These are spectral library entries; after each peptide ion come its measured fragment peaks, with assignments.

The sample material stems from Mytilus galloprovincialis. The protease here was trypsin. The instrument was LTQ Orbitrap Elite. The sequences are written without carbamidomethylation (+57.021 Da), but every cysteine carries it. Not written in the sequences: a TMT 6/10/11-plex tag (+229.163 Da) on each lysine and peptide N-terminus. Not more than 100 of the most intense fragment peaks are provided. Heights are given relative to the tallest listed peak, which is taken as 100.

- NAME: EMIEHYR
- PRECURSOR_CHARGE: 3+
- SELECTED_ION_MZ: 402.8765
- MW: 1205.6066
| m/z (Th) | RelativeIntensity | label |
| ---: | ---: | ---: |
| 102.054 | 9 | imm(E) |
| 104.053 | 11 | imm(M) |
| 110.071 | 36 | imm(H) |
| 112.087 | 1 | imm(R-NH3) |
| 115.087 | 1 |  |
| 116.071 | 2 |  |
| 136.076 | 11 | imm(Y) |
| 143.110 | 2 |  |
| 156.077 | 1 |  |
| 158.092 | 8 | y1-NH3 |
| 166.061 | 2 |  |
| 173.150 | 2 |  |
| 175.119 | 37 | y1 |
| 175.156 | 1 |  |
| 176.082 | 2 |  |
| 183.113 | 2 |  |
| 200.140 | 3 |  |
| 206.093 | 5 |  |
| 217.137 | 1 |  |
| 221.103 | 11 |  |
| 228.113 | 1 |  |
| 230.170 | 18 | cleaved tag |
| 239.114 | 3 | int. EH-CO |
| 249.098 | 16 | int. EH-H2O |
| 250.082 | 2 |  |
| 251.248 | 6 |  |
| 253.242 | 6 |  |
| 253.255 | 5 |  |
| 255.249 | 4 |  |
| 255.261 | 4 |  |
| 257.255 | 5 |  |
| 257.267 | 4 |  |
| 259.262 | 4 |  |
| 261.268 | 4 |  |
| 267.109 | 13 | int. EH |
| 273.135 | 10 | int. HY-CO |
| 278.150 | 1 |  |
| 293.640 | 1 | y4-H2O 2+ |
| 301.130 | 7 | int. HY |
| 318.156 | 1 |  |
| 321.156 | 11 | y2-NH3 |
| 330.215 | 1 |  |
| 331.218 | 28 | a1 |
| 338.182 | 32 | y2 |
| 351.312 | 2 |  |
| 358.210 | 2 |  |
| 359.213 | 100 | b1 |
| 367.208 | 3 |  |
| 380.192 | 1 | int. IEH |
| 384.235 | 3 |  |
| 397.198 | 1 | parent-NH3 3+ |
| 412.162 | 2 | int. EHY-H2O |
| 430.173 | 3 | int. EHY |
| 440.204 | 2 |  |
| 458.215 | 10 | y3-NH3 |
| 462.258 | 23 | a2 |
| 475.241 | 37 | y3 |
| 489.246 | 2 |  |
| 490.254 | 56 | b2 |
| 527.338 | 1 |  |
| 569.248 | 2 |  |
| 575.342 | 7 | a3 |
| 586.273 | 8 | y4-H2O |
| 587.264 | 3 |  |
| 603.338 | 10 | b3 |
| 604.284 | 20 | y4 |
| 704.383 | 2 | a4 |
| 717.369 | 5 | y5 |
| 732.379 | 4 | b4 |
| 848.406 | 2 | y6 |
$$$$
P(correct): 99%

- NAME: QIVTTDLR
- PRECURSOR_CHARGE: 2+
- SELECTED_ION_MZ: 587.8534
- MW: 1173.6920
| m/z (Th) | RelativeIntensity | label |
| ---: | ---: | ---: |
| 112.087 | 2 | imm(R-NH3) |
| 115.087 | 1 |  |
| 116.071 | 3 |  |
| 120.081 | 2 |  |
| 156.113 | 5 |  |
| 158.092 | 8 | y1-NH3 |
| 171.076 | 1 |  |
| 173.150 | 2 |  |
| 175.119 | 40 | y1 |
| 175.156 | 2 |  |
| 185.092 | 3 |  |
| 185.165 | 3 | int. IV-CO |
| 186.153 | 3 |  |
| 201.123 | 5 | int. VT |
| 202.104 | 1 |  |
| 213.159 | 3 | int. IV |
| 217.082 | 1 | int. TD |
| 219.135 | 3 |  |
| 229.119 | 2 | int. DL |
| 229.155 | 2 |  |
| 229.186 | 2 |  |
| 230.170 | 34 | cleaved tag |
| 234.124 | 1 |  |
| 242.150 | 1 |  |
| 247.197 | 4 |  |
| 248.181 | 1 |  |
| 251.248 | 29 |  |
| 253.166 | 2 |  |
| 253.241 | 25 |  |
| 253.254 | 25 |  |
| 255.248 | 26 |  |
| 257.255 | 35 |  |
| 257.268 | 27 |  |
| 259.262 | 33 |  |
| 261.268 | 30 |  |
| 271.177 | 12 | y2-NH3 |
| 284.161 | 1 |  |
| 288.203 | 100 | y2 |
| 298.187 | 1 |  |
| 300.119 | 2 | int. TTD-H2O |
| 313.187 | 2 |  |
| 316.196 | 2 |  |
| 318.130 | 3 | int. TTD |
| 330.234 | 16 | a1 |
| 351.311 | 4 |  |
| 357.225 | 1 |  |
| 358.229 | 37 | b1 |
| 368.192 | 2 |  |
| 375.312 | 5 |  |
| 376.277 | 5 |  |
| 386.204 | 3 | y3-NH3 |
| 399.199 | 4 |  |
| 401.190 | 2 |  |
| 401.206 | 2 |  |
| 403.229 | 1 | y3 |
| 405.217 | 3 |  |
| 407.213 | 3 |  |
| 430.286 | 2 |  |
| 443.318 | 7 | a2 |
| 455.334 | 1 |  |
| 458.281 | 1 |  |
| 471.313 | 28 | b2 |
| 487.249 | 1 | y4-NH3 |
| 489.358 | 2 |  |
| 504.277 | 1 | y4 |
| 542.384 | 2 | a3 |
| 570.380 | 13 | b3 |
| 605.326 | 4 | y5 |
| 627.400 | 1 |  |
| 653.415 | 2 | b4-H2O |
| 671.428 | 8 | b4 |
| 685.407 | 1 |  |
| 701.436 | 2 |  |
| 704.393 | 6 | y6 |
| 772.478 | 4 | b5 |
| 815.512 | 2 |  |
| 817.477 | 6 | y7 |
| 843.471 | 2 |  |
| 869.487 | 1 | b6-H2O |
| 870.479 | 1 | b6-NH3 |
| 887.504 | 19 | b6 |
| 945.526 | 2 |  |
| 956.339 | 1 |  |
| 973.541 | 2 |  |
| 975.544 | 2 |  |
| 1016.572 | 8 |  |
| 1017.571 | 26 |  |
| 1019.577 | 7 |  |
| 1021.567 | 2 |  |
| 1124.032 | 1 |  |
| 1174.696 | 4 | parent |
$$$$
P(correct): 99%